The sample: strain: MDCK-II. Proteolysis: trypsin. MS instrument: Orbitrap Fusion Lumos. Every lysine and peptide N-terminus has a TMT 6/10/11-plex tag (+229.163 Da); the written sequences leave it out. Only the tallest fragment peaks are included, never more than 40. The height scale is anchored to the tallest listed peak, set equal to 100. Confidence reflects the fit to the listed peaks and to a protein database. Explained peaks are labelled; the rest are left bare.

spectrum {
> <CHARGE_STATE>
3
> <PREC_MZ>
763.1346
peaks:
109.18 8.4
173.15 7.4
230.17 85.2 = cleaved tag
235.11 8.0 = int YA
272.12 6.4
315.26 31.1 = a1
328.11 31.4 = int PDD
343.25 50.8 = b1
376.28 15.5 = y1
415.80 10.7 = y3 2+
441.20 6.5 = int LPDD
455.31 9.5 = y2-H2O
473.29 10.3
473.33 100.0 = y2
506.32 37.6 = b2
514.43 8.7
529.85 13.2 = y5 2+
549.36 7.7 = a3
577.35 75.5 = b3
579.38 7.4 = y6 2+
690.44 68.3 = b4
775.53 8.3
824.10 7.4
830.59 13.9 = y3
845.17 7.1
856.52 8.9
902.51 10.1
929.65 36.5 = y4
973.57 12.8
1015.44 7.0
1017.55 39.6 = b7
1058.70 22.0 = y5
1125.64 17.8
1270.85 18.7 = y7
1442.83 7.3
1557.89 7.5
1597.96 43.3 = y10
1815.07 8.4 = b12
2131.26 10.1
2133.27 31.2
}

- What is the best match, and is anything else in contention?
  IYALPDDLVEVKPK
Match confidence: high

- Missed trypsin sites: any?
  The peptide contains none.

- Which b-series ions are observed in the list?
  b1, b2, b3, b4, b7 and b12.

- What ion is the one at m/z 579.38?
  Ion: y6 2+. m/z: 579.38. Corresponds to the last 6 residues (VEVKPK), charge 2+.

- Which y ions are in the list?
  y1, y2, y3, y4, y5, y6, y7 and y10.